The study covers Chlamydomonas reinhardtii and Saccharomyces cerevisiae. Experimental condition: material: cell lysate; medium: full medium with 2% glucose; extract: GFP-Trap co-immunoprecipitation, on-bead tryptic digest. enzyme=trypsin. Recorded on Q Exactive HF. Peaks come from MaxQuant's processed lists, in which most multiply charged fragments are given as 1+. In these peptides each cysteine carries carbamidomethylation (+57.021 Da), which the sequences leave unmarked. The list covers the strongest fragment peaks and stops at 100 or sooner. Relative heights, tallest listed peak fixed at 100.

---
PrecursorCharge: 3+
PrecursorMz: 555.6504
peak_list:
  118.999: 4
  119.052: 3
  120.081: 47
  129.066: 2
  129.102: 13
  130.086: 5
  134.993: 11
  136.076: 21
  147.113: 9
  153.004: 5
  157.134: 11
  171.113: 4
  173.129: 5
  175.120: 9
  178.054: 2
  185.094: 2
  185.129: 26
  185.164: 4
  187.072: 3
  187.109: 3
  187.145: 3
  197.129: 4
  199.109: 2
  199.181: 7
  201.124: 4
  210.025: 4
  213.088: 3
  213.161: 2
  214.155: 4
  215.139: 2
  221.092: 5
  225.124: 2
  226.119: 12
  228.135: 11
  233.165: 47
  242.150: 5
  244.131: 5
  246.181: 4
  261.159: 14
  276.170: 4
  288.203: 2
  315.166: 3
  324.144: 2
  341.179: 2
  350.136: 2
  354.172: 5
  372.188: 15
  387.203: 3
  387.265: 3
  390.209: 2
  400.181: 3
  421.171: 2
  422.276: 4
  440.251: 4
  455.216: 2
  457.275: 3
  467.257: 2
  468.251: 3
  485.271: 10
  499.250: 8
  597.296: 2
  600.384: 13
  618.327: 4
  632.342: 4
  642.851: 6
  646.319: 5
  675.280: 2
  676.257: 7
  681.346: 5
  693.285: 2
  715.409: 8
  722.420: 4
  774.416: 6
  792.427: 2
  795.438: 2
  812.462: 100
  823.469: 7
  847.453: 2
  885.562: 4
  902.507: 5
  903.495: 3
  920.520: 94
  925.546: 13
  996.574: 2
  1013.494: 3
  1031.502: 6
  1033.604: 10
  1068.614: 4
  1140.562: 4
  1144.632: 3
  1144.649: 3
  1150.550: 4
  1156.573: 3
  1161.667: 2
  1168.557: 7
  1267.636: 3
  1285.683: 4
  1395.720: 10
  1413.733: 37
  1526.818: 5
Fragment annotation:
  120.081 immonium F
  129.102 y1-H2O
  130.086 y1-NH3
  147.113 y1
  226.119 int(GSV-H2O)
  233.165 a2
  244.131 int(GSV)
  261.159 b2
  315.166 int(SVQ)
  372.188 int(GSVQ)
  387.203 b4-H2O
  400.181 int(PTSN)
  422.276 y3
  440.251 int(QIPT)
  499.250 int(PTSNV)
  632.342 b6
  646.319 int(PTSNVF)
  722.420 y6
  823.469 y7
  902.507 y8-H2O
  903.495 y8-NH3
  920.520 y8
  1033.604 y9
  1144.632 y10-NH3
  1161.667 y10
Top hit: FIGSVQIPTSNVFKK (confident)
Chemical formula: C78H125N19O21 | Theoretical neutral mass: 1663.9297 Da | Precursor error: -0.2 ppm | Intensity explained: 40% | Bonds covered: 8 of 14 | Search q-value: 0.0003 | Stretches of unproven order: F1-I2, G3-V5, S10-V12, F13-K14